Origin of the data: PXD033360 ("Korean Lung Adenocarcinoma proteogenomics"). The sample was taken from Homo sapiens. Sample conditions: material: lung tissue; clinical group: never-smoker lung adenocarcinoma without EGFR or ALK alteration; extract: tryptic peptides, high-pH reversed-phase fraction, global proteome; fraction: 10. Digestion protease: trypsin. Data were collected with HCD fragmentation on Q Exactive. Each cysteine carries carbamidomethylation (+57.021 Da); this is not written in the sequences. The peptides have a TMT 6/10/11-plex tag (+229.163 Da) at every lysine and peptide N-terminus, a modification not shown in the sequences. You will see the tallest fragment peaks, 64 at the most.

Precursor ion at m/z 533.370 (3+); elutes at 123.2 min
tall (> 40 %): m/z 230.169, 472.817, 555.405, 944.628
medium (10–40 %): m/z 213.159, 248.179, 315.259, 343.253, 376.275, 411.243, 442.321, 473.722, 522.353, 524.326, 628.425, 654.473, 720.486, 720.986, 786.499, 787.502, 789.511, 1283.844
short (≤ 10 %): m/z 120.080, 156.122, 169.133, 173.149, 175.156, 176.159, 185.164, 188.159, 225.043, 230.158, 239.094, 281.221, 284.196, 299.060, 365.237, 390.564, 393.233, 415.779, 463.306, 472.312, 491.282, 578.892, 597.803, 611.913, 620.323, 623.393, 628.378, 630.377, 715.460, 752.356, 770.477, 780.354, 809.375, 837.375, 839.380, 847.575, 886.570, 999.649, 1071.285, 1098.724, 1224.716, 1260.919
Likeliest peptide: IVLVPNKK [very strong]
Modified residues: only the fixed ones | Calculated monoisotopic mass: 1597.0899 Da | Bond coverage: 6 of 7 | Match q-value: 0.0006 | Source protein: Sterol 26-hydroxylase, mitochondrial (CYP27A1, Q02318) | Residues: 514-521 | Neutral mass: 1597.088 Da | Order not shown by the fragments: N6-K7
Matched peaks: internal VL-CO at 185.16, internal VL at 213.16, cleaved tag at 230.17, a1 at 315.26, b1 at 343.25, y1 at 376.28, y3-NH3 2+ at 415.78, b2 at 442.32, y4 2+ at 472.82, y5 2+ at 522.35, b3 at 555.41, y6 2+ at 578.89, b7 2+ at 611.91, y7 2+ at 628.43, b4 at 654.47, y3 at 847.58, y4 at 944.63